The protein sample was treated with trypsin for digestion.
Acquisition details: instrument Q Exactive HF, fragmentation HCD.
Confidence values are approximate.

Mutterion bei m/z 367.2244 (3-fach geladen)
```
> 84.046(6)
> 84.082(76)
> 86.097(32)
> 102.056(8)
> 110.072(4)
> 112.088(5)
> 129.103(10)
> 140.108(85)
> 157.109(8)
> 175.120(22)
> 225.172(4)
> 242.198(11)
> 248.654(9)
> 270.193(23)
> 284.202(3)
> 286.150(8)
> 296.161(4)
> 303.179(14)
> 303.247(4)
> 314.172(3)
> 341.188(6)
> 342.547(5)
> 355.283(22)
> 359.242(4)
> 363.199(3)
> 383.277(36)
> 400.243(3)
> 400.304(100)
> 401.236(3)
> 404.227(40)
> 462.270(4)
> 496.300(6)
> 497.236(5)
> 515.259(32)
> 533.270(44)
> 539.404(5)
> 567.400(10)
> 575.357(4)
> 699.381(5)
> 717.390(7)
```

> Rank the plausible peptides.
RIIK(prop)ETQR (good)

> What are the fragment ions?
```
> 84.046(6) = Imm-E-18
> 84.082(76) = ?
> 86.097(32) = Imm-L/I
> 102.056(8) = Imm-E
> 110.072(4) = ?
> 112.088(5) = Imm-R-17
> 129.103(10) = ?
> 140.108(85) = ?
> 157.109(8) = y1-18
> 175.120(22) = y1
> 225.172(4) = ?
> 242.198(11) = a2
> 248.654(9) = ?
> 270.193(23) = b2
> 284.202(3) = b4^2
> 286.150(8) = y2-17
> 296.161(4) = internal K(prop)E-18
> 303.179(14) = y2
> 303.247(4) = ?
> 314.172(3) = internal K(prop)E
> 341.188(6) = ?
> 342.547(5) = ?
> 355.283(22) = a3
> 359.242(4) = ?
> 363.199(3) = ?
> 383.277(36) = b3
> 400.243(3) = ?
> 400.304(100) = ?
> 401.236(3) = ?
> 404.227(40) = y3
> 462.270(4) = ?
> 496.300(6) = ?
> 497.236(5) = ?
> 515.259(32) = y4-18
> 533.270(44) = y4
> 539.404(5) = a4
> 567.400(10) = b4
> 575.357(4) = ?
> 699.381(5) = y5-18
> 717.390(7) = y5
```

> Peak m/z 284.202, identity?
The signal at m/z 284.202 corresponds to b4^2, namely the first 4 residues (RIIK), charge 2+.

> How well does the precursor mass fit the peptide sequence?
The expected m/z is 367.2243, making the error +0.4 ppm.

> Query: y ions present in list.
y1, y2, y3, y4 and y5.

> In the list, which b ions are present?
b2, b3 and b4.